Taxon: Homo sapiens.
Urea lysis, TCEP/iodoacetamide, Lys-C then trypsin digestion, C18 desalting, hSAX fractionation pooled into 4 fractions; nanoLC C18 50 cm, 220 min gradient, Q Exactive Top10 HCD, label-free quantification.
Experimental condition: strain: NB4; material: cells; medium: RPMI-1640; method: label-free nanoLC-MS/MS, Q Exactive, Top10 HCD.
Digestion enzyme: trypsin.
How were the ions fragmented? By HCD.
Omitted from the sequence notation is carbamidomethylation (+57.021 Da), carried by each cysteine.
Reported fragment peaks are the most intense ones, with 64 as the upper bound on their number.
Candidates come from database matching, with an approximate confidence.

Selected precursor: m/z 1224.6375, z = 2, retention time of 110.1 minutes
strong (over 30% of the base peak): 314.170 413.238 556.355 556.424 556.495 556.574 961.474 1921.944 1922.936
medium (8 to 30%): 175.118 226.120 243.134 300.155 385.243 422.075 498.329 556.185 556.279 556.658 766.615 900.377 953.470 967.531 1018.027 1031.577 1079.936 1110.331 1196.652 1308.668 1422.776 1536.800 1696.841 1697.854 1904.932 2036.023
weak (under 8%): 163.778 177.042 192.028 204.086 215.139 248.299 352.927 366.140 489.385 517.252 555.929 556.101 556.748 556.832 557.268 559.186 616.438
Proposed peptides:
* IEAVLPQCDLNNLSSFATSVLR picked at isotope +1 (prob. 90%)
Modified residues: only the fixed ones
Bond coverage: 7 of 21
Protein: FAST kinase domain-containing protein 1, mitochondrial (FASTKD1, Q53R41)
Measured neutral mass: 2447.260 Da (M+1 peak)
Peak identities: 175.118 y1 | 215.139 a2 | 243.134 b2 | 300.155 EAV internal | 314.170 b3 | 385.243 a4 | 413.238 b4 | 961.474 y17^2 | 1536.800 y14 | 1696.841 y15 | 1697.854 y15 13C | 1904.932 y17-17 | 1921.944 y17 | 1922.936 y17 13C